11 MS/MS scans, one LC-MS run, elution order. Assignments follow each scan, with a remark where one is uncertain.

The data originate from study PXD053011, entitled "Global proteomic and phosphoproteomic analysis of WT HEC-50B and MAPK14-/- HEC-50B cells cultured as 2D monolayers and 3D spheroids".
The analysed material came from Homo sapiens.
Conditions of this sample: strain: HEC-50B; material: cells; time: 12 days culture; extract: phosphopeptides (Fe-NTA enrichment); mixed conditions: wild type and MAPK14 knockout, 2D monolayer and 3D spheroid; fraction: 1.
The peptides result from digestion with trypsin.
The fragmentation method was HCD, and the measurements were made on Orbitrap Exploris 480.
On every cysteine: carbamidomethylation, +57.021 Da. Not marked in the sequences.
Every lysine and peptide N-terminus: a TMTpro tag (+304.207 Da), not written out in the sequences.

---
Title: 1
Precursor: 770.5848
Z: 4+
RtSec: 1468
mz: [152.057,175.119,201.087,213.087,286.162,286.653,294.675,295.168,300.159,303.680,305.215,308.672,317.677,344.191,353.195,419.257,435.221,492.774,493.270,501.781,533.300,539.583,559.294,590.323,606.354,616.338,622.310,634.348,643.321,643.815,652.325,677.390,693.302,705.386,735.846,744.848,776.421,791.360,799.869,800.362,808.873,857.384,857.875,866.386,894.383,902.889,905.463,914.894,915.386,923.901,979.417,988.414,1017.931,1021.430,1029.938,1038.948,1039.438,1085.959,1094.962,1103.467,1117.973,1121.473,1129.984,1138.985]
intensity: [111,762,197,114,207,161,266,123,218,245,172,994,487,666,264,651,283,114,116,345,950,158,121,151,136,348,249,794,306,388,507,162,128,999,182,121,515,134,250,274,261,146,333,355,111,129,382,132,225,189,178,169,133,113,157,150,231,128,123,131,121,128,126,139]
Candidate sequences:
1) NNTAAETEDDES[Phospho]DGEDRGGGTSGVRR (probable, 90%)
2) NNTAAETEDDESDGEDRGGGTS[Phospho]GVRR (unlikely, 5%)
Same sequence; the site is what is uncertain.
Theoretical neutral mass: 3078.3084 Da
Precursor mass error: +0.5 ppm
Interpreted peaks for the first candidate: 175.119 (y1), 201.087 (internal-AE), 305.215 (whole tag), 419.257 (b1), 435.221 (y13^3+), 492.774 (y10-H2O^2+), 493.270 (y10-NH3^2+), 501.781 (y10^2+), 533.300 (b2), 559.294 (y11^2+), 606.354 (a3), 616.338 (b3-H2O), 634.348 (b3), 643.321 (y13-H2O^2+), 643.815 (y13-NH3^2+), 652.325 (y13^2+), 677.390 (a4), 705.386 (b4), 776.421 (b5), 808.873 (y16-H3PO4^2+), 866.386 (y17-H3PO4^2+), 905.463 (b6), 923.901 (y18-H3PO4^2+), 988.414 (y19-H3PO4^2+), 1038.948 (y20-H3PO4^2+), 1103.467 (y21-H3PO4^2+), 1138.985 (y22-H3PO4^2+)

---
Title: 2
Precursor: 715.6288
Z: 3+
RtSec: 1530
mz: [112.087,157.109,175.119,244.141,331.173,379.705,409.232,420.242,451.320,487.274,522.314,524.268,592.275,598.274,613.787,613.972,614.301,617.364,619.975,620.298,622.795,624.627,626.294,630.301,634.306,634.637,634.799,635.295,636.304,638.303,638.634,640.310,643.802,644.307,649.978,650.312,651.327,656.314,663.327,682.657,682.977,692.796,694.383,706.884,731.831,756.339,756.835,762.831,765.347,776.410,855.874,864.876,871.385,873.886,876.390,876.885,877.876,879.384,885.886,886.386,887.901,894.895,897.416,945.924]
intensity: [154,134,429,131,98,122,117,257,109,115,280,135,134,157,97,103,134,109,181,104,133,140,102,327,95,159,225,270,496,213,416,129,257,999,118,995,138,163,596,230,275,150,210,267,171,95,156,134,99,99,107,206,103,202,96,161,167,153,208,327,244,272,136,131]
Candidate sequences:
1) DQDLAS[Phospho]CDRDRSS[Phospho]R (likely, 65%)
2) DQDLAS[Phospho]CDRDRS[Phospho]SR (unlikely, 30%)
Same sequence; the site is what is uncertain.
Interpreted peaks for the first candidate: 112.087 (immonium R-NH3), 157.109 (y1-H2O), 175.119 (y1), 244.141 (y2-H3PO4), 331.173 (y3-H3PO4), 379.705 (y6-H3PO4^2+), 420.242 (b1), 487.274 (y4-H3PO4), 663.327 (b3), 682.977 (parent-H3PO4^3+), 692.796 (y11-H3PO4^2+), 731.831 (b10-H3PO4^2+), 776.410 (b4)

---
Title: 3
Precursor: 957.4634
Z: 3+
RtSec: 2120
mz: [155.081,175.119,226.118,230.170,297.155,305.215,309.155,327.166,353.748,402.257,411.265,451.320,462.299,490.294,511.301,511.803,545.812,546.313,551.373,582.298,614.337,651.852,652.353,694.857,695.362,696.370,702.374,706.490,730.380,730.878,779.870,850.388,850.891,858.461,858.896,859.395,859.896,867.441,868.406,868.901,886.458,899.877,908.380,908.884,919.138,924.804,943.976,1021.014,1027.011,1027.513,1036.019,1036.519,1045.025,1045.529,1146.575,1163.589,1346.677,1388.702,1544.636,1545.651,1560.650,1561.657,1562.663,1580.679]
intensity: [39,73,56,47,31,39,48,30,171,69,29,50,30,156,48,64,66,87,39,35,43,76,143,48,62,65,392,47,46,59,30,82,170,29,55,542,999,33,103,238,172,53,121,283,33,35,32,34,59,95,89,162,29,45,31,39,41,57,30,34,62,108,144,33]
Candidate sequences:
1) GGAPDPSPGATATPGAPAQPSS[Phospho]PDARR (likely, 75%)
2) GGAPDPSPGATATPGAPAQPS[Phospho]SPDARR (unlikely, 10%)
Same sequence; the site is what is uncertain.
Interpreted peaks for the first candidate: 175.119 (y1), 226.118 (internal-GAP), 297.155 (internal-PAQ), 305.215 (whole tag), 327.166 (internal-PGAT), 402.257 (y3), 462.299 (a3), 490.294 (b3), 582.298 (y11-H3PO4^2+), 614.337 (y5), 694.857 (y14-H3PO4^2+), 695.362 (y14-H3PO4^2+ isotope), 702.374 (b5), 858.461 (a7), 867.441 (y8-H3PO4), 886.458 (b7), 924.804 (parent-H3PO4^3+), 943.976 (y20-H3PO4^2+), 1036.019 (y22-H3PO4^2+), 1036.519 (y22-H3PO4^2+ isotope), 1163.589 (y11-H3PO4), 1388.702 (y14-H3PO4)

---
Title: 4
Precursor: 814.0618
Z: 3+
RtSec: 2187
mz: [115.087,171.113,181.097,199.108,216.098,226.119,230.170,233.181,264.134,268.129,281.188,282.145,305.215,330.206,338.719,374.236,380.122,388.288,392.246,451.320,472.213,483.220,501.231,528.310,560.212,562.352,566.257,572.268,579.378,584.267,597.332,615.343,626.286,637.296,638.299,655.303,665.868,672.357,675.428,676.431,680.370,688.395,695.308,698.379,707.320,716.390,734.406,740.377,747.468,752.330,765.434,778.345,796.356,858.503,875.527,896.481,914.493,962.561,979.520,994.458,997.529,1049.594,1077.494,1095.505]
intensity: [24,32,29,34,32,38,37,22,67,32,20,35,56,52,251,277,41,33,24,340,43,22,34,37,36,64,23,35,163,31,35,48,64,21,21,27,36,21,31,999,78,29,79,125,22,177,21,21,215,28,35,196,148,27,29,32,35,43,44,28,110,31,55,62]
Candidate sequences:
1) S[Phospho]PGSTPTT[Phospho]PTSSQAPQK (probable, 95%)
Theoretical neutral mass: 2439.1581 Da
Precursor mass error: +2.2 ppm
Interpreted peaks: 171.113 (internal-TP-CO), 181.097 (internal-TP-H2O), 199.108 (internal-TP), 216.098 (internal-SQ), 226.119 (internal-PQ), 305.215 (whole tag), 330.206 (y3-NH3^2+), 338.719 (y3^2+), 374.236 (y4^2+), 380.122 (internal-PTT[Phospho]), 451.320 (y1), 472.213 (b1), 501.231 (internal-PTSSQ), 528.310 (b3-H3PO4), 562.352 (y2-NH3), 572.268 (internal-PTSSQA), 579.378 (y2), 615.343 (b4-H3PO4), 626.286 (b3), 665.868 (y10-H3PO4^2+), 676.431 (y3), 695.308 (b4-H2O), 716.390 (b5-H3PO4), 747.468 (y4), 796.356 (b5-H2O), 858.503 (y5-NH3), 875.527 (y5), 914.493 (b7-H3PO4), 962.561 (y6), 994.458 (b7-H2O), 1049.594 (y7), 1095.505 (b8-H3PO4)

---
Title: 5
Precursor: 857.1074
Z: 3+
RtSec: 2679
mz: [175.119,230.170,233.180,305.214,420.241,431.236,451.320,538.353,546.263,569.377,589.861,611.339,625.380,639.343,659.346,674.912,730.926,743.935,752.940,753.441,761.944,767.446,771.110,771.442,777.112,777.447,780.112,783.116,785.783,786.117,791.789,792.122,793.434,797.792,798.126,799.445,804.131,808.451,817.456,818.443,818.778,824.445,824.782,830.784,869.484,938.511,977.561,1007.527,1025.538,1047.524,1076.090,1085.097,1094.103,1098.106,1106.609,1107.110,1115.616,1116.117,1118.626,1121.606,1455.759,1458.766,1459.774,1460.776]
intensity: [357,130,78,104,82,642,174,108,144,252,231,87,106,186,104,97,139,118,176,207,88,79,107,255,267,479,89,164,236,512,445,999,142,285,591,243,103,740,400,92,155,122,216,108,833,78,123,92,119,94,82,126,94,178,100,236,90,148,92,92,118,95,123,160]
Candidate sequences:
1) DRKTS[Phospho]AVSS[Phospho]PLLDQQR (likely, 75%)
2) DRKT[Phospho]SAVSS[Phospho]PLLDQQR (unlikely, 15%)
Same sequence; the site is what is uncertain.
Interpreted peaks for the first candidate: 175.119 (y1), 305.214 (whole tag), 420.241 (b1), 431.236 (y3), 546.263 (y4), 589.861 (b5-H3PO4^2+), 625.380 (b6-H3PO4^2+), 659.346 (y5), 674.912 (b7-H3PO4^2+), 824.445 (parent-H3PO4^3+), 824.782 (parent-H3PO4^3+ isotope), 869.484 (y7), 938.511 (y8-H3PO4), 1025.538 (y9-H3PO4)

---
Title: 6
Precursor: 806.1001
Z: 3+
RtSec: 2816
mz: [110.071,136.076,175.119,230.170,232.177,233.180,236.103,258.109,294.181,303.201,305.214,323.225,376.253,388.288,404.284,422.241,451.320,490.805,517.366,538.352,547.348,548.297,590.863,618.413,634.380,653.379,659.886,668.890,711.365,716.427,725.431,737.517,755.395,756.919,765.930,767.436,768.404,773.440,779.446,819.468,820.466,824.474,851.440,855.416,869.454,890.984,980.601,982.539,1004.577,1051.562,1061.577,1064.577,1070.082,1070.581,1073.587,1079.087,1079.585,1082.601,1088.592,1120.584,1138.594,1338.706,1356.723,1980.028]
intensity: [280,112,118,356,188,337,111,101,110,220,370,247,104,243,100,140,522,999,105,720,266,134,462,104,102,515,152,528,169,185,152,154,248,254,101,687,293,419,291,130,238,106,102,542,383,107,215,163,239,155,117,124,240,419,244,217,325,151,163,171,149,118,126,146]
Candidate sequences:
1) KQDLSSS[Phospho]LTDDSK (confident, 98%)
Theoretical neutral mass: 2415.2716 Da
Precursor mass error: +2.8 ppm
Interpreted peaks: 305.214 (whole tag), 451.320 (y1), 490.805 (b3^2+), 538.352 (y2), 547.348 (b4^2+), 590.863 (b5^2+), 634.380 (b6^2+), 653.379 (y3), 668.890 (b7-H3PO4^2+), 725.431 (b8-H3PO4^2+), 737.517 (b1), 768.404 (y4), 773.440 (parent-H3PO4^3+), 851.440 (y5-H2O), 869.454 (y5), 890.984 (b11-H3PO4^2+), 980.601 (b3), 982.539 (y6), 1051.562 (y7-H3PO4), 1138.594 (y8-H3PO4), 1338.706 (y10-H3PO4)

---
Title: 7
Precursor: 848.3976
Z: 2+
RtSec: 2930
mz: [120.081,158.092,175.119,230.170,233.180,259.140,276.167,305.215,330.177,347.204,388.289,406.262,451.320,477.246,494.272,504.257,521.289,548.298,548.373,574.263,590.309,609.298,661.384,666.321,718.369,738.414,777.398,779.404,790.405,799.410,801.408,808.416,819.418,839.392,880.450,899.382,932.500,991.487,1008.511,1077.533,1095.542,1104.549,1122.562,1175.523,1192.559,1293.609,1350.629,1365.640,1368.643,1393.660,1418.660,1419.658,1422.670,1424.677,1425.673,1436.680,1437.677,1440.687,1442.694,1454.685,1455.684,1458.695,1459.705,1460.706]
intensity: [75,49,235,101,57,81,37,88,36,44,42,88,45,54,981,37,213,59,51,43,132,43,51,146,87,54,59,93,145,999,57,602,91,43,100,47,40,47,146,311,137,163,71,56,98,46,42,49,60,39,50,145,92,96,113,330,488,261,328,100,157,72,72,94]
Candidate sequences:
1) TDS[Phospho]QTIGDFATR (confident, 99%)
Theoretical neutral mass: 1694.7837 Da
Precursor mass error: -1.8 ppm
Interpreted peaks: 120.081 (immonium F), 158.092 (y1-NH3), 175.119 (y1), 259.140 (y2-NH3), 276.167 (y2), 305.215 (whole tag), 330.177 (y3-NH3), 347.204 (y3), 406.262 (b1), 477.246 (y4-NH3), 494.272 (y4), 521.289 (b2), 590.309 (b3-H3PO4), 609.298 (y5), 666.321 (y6), 718.369 (b4-H3PO4), 779.404 (y7), 799.410 (parent-H3PO4^2+), 819.418 (b5-H3PO4), 839.392 (parent-H2O^2+), 880.450 (y8), 899.382 (b5-H2O), 932.500 (b6-H3PO4), 991.487 (y9-NH3), 1008.511 (y9), 1077.533 (y10-H3PO4), 1104.549 (b8-H3PO4), 1192.559 (y11-H3PO4)

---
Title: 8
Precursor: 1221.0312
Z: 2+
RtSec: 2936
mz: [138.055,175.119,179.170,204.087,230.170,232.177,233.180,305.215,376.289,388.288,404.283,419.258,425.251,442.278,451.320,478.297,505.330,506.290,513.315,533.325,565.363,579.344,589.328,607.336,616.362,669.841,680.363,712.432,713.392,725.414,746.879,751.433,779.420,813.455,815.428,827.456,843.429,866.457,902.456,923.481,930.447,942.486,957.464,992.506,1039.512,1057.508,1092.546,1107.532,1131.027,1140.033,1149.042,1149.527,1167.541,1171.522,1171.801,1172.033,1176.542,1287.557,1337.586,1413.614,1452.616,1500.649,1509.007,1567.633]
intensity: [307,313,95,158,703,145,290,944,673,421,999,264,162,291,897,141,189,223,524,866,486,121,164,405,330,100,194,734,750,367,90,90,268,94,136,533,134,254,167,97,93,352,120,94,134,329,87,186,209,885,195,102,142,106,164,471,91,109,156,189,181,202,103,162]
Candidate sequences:
1) VEM[Oxidation]YSGS[Phospho]DDDDDFNK (probable, 85%)
Theoretical neutral mass: 2440.0275 Da
Precursor mass error: +8.3 ppm
Interpreted peaks: 305.215 (whole tag), 376.289 (a1), 404.283 (b1), 451.320 (y1), 505.330 (a2), 533.325 (b2), 565.363 (y2), 616.362 (b3-CH4SO), 680.363 (b3), 712.432 (y3), 779.420 (b4-CH4SO), 815.428 (a4), 827.456 (y4), 843.429 (b4), 866.457 (b5-CH4SO), 902.456 (a5), 923.481 (b6-CH4SO), 930.447 (b5), 942.486 (y5), 1057.508 (y6), 1171.522 (b8-H3PO4), 1172.033 (parent-H3PO4^2+), 1287.557 (y8), 1413.614 (y10-H3PO4), 1500.649 (y11-H3PO4)

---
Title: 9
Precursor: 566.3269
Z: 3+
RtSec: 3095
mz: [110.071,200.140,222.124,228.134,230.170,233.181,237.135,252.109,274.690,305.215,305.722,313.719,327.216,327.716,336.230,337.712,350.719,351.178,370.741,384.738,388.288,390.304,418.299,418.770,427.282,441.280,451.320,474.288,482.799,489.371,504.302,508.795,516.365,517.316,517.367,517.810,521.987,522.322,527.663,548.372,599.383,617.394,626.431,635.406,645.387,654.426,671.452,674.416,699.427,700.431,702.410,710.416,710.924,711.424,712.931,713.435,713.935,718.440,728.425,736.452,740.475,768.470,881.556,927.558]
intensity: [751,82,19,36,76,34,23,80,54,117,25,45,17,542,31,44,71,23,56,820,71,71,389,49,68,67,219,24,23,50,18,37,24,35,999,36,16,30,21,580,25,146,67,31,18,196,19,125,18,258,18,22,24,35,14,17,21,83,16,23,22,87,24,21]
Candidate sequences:
1) LVHNLT[Phospho]SPK (probable, 90%)
2) LVHNLTS[Phospho]PK (unlikely, 10%)
Same sequence; the site is what is uncertain.
Theoretical neutral mass: 1695.9570 Da
Precursor mass error: +1.1 ppm
Interpreted peaks for the first candidate: 110.071 (immonium H), 200.140 (internal-NL-CO), 228.134 (internal-NL), 237.135 (internal-VH), 252.109 (internal-HN), 274.690 (y2^2+), 305.215 (whole tag), 327.716 (b3^2+), 351.178 (internal-VHN), 384.738 (b4^2+), 390.304 (a1), 418.299 (b1), 441.280 (b5^2+), 451.320 (y1), 482.799 (b6-H3PO4^2+), 489.371 (a2), 517.367 (b2), 548.372 (y2), 617.394 (y3-H2O), 626.431 (a3), 635.406 (y3), 654.426 (b3), 718.440 (y4-H3PO4), 740.475 (a4), 768.470 (b4), 881.556 (b5)

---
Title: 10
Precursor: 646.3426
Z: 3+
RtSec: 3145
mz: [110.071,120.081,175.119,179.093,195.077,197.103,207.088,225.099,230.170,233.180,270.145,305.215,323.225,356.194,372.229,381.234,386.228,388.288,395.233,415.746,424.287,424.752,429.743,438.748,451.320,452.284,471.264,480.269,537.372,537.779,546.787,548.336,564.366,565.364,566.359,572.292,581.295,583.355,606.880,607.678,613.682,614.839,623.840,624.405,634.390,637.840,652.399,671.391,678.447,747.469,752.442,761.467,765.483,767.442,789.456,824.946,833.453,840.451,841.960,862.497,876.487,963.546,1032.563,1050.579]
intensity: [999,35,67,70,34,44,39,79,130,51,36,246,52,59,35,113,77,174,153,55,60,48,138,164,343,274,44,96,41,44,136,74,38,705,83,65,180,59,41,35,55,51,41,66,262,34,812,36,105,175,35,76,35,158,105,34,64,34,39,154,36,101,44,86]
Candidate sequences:
1) FLSHSTDS[Phospho]LNK (possible, 60%)
2) FLSHST[Phospho]DSLNK (unlikely, 25%)
Same sequence; the site is what is uncertain.
Interpreted peaks for the first candidate: 110.071 (immonium H), 120.081 (immonium F), 197.103 (internal-SH-CO), 207.088 (internal-SH-H2O), 225.099 (internal-SH), 305.215 (whole tag), 386.228 (b4-H2O^2+), 395.233 (b4^2+), 424.287 (a1), 429.743 (b5-H2O^2+), 438.748 (b5^2+), 451.320 (y1), 452.284 (b1), 480.269 (b6-H2O^2+), 537.372 (a2), 537.779 (b7-H2O^2+), 546.787 (b7^2+), 548.336 (y2-NH3), 565.364 (b2), 581.295 (b8-H3PO4^2+), 613.682 (parent-H3PO4^3+), 624.405 (a3), 634.390 (b3-H2O), 637.840 (b9-H3PO4^2+), 652.399 (b3), 678.447 (y3), 747.469 (y4-H3PO4), 761.467 (a4), 789.456 (b4), 862.497 (y5-H3PO4), 876.487 (b5), 963.546 (y6-H3PO4), 1050.579 (y7-H3PO4)

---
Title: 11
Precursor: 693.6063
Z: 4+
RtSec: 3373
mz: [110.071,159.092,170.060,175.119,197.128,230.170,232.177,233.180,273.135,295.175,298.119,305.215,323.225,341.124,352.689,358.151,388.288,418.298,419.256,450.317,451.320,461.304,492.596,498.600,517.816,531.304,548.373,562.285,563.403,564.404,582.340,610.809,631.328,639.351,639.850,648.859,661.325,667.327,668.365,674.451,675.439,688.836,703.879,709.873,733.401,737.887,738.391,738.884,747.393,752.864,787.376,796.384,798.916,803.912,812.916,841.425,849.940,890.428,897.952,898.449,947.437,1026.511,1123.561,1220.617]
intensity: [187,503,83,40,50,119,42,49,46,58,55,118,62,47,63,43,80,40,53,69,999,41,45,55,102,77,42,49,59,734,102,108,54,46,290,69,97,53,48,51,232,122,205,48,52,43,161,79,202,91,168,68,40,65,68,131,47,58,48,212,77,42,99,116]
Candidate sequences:
1) NKS[Phospho]NEDQSMGNWQIK (confident, 99%)
Theoretical neutral mass: 2770.3931 Da
Precursor mass error: +1.1 ppm
Interpreted peaks: 159.092 (immonium W), 305.215 (whole tag), 358.151 (internal-GNW), 419.256 (b1), 451.320 (y1), 517.816 (b4-H3PO4^2+), 564.404 (y2), 582.340 (b5-H3PO4^2+), 631.328 (b5^2+), 639.850 (b6-H3PO4^2+), 674.451 (y3-H2O), 675.439 (y3-NH3), 688.836 (b6^2+), 703.879 (b7-H3PO4^2+), 747.393 (b8-H3PO4^2+), 752.864 (b7^2+), 787.376 (b8-H2O^2+), 796.384 (b8^2+), 812.916 (b9-H3PO4^2+), 841.425 (b10-H3PO4^2+), 898.449 (b11-H3PO4^2+), 947.437 (b11^2+)